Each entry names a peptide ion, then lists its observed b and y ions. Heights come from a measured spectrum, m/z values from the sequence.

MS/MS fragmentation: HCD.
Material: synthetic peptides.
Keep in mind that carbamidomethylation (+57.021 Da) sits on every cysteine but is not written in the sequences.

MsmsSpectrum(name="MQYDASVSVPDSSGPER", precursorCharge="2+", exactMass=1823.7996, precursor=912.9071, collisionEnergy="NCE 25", msms=[(175.119, 27, "y1"), (260.106, 256, "b2"), (423.170, 59, "b3"), (458.236, 26, "y4"), (538.197, 60, "b4"), (545.268, 23, "y5"), (609.234, 72, "b5"), (632.300, 113, "y6"), (696.266, 43, "b6"), (795.334, 67, "b7"), (844.380, 999, "y8"), (882.366, 33, "b8"), (943.448, 164, "y9"), (981.435, 47, "b9"), (1030.480, 594, "y10"), (1129.548, 139, "y11"), (1216.580, 198, "y12"), (1287.618, 79, "y13"), (1402.645, 107, "y14"), (1565.708, 126, "y15")])

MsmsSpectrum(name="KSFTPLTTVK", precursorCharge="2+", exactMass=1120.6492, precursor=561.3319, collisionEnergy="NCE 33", msms=[(147.113, 999, "y1"), (216.134, 116, "b2"), (246.181, 236, "y2"), (329.710, 52, "y6++"), (347.229, 383, "y3"), (448.277, 245, "y4"), (464.250, 91, "b4"), (658.413, 798, "y6"), (674.387, 67, "b6"), (759.461, 346, "y7"), (876.483, 247, "b8"), (906.529, 385, "y8"), (975.551, 203, "b9"), (993.562, 832, "y9")])

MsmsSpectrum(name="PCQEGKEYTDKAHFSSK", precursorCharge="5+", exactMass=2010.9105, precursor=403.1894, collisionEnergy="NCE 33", msms=[(147.113, 632, "y1"), (226.119, 217, "y6+++"), (234.145, 671, "y2"), (234.626, 206, "y4++"), (258.091, 612, "b2"), (303.156, 236, "y5++"), (321.177, 999, "y3"), (338.674, 281, "y6++"), (350.658, 59, "b6++"), (386.149, 507, "b3"), (395.196, 102, "y10+++"), (402.722, 438, "y7++"), (415.179, 258, "b7++"), (460.235, 293, "y8++"), (468.245, 654, "y4"), (496.711, 131, "b8++"), (499.916, 88, "y13+++"), (510.759, 351, "y9++"), (515.192, 231, "b4"), (515.565, 152, "b13+++"), (572.213, 142, "b5"), (592.291, 160, "y10++"), (605.304, 388, "y5"), (676.341, 434, "y6"), (700.308, 102, "b6"), (804.436, 69, "y7")])

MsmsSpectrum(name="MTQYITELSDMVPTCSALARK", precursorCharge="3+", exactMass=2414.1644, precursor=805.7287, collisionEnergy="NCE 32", msms=[(147.113, 13, "y1"), (233.095, 42, "b2"), (303.214, 12, "y2"), (361.154, 96, "b3"), (374.251, 20, "y3"), (403.221, 9, "y7++"), (453.745, 23, "y8++"), (487.335, 18, "y4"), (502.271, 174, "y9++"), (524.217, 78, "b4"), (551.805, 21, "y10++"), (558.372, 22, "y5"), (637.301, 31, "b5"), (645.404, 44, "y6"), (674.839, 9, "y12++"), (718.355, 38, "y13++"), (738.349, 10, "b6"), (774.897, 21, "y14++"), (805.435, 131, "y7"), (839.419, 17, "y15++"), (867.392, 18, "b7"), (889.942, 92, "y16++"), (906.483, 66, "y8"), (946.484, 39, "y17++"), (980.476, 16, "b8"), (1003.535, 999, "y9"), (1028.016, 26, "y18++"), (1067.508, 8, "b9"), (1102.604, 98, "y10"), (1182.535, 15, "b10"), (1233.644, 58, "y11"), (1348.671, 45, "y12"), (1435.703, 89, "y13"), (1548.787, 31, "y14"), (1677.830, 12, "y15"), (1778.878, 14, "y16")])

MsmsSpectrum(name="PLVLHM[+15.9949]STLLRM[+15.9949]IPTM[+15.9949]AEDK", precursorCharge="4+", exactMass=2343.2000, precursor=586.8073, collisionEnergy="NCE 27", msms=[(147.113, 381, "y1"), (211.144, 518, "b2"), (262.140, 327, "y2"), (280.681, 314, "b5++"), (354.199, 407, "b6++"), (462.219, 208, "y4"), (475.597, 149, "b12+++"), (560.355, 158, "b5"), (579.325, 160, "b15+++"), (595.625, 145, "y15+++"), (641.311, 400, "y16+++"), (679.006, 193, "y17+++"), (712.028, 999, "y18+++"), (725.376, 336, "y12++"), (749.723, 994, "y19+++"), (769.433, 309, "b13++"), (775.899, 271, "y13++"), (807.355, 299, "y7"), (819.415, 583, "y14++"), (892.933, 306, "y15++")])

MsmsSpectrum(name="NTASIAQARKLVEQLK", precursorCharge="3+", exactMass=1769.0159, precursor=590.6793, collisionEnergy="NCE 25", msms=[(147.113, 90, "y1"), (216.098, 402, "b2"), (260.197, 72, "y2"), (287.135, 72, "b3"), (374.167, 31, "b4"), (388.255, 8, "y3"), (457.246, 16, "b9++"), (517.298, 12, "y4"), (542.846, 18, "y9++"), (577.836, 10, "b11++"), (606.875, 52, "y10++"), (616.366, 15, "y5"), (642.393, 264, "y11++"), (698.935, 176, "y12++"), (742.451, 724, "y13++"), (777.970, 999, "y14++"), (828.494, 76, "y15++")])